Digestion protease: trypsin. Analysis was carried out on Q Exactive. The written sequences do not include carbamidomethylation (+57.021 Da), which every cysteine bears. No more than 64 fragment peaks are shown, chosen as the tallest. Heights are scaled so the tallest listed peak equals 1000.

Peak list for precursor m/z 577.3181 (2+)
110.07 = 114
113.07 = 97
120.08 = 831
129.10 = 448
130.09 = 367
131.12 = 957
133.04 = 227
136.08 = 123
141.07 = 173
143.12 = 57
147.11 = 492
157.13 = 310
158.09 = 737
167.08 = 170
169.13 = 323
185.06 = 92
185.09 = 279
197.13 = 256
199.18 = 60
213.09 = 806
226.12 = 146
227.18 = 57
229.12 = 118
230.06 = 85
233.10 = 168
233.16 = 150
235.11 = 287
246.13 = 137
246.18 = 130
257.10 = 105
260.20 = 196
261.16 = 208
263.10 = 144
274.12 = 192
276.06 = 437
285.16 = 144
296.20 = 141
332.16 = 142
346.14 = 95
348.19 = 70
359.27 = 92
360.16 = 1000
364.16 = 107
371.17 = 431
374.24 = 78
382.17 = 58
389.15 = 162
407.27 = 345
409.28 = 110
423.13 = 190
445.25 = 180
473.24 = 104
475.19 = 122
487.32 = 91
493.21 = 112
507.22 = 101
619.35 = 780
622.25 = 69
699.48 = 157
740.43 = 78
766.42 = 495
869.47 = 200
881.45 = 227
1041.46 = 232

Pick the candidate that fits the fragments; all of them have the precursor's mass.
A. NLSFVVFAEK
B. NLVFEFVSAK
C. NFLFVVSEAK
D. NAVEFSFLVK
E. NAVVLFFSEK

Chosen: D (NAVEFSFLVK). The b and y ions that match come to 1 for A, 1 for B, 1 for C, 6 for D and 3 for E.

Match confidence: firm
Explained peaks: immonium F (120.08) | y(1)-H2O (129.10) | y(1)-NH3 (130.09) | y(1) (147.11) | a(2) (158.09) | y(2) (246.18) | b(3) (285.16) | y(3) (359.27) | y(6) (740.43) | y(7) (869.47)
Further peaks fit a co-eluting peptide: LCDFPDFIK, charge 2, m/z 577.78; its peaks: y(2) (260.20) | b(2) (274.12) | b(3) (389.15) | y(3) (407.27) | y(5) (619.35) | y(6) (766.42)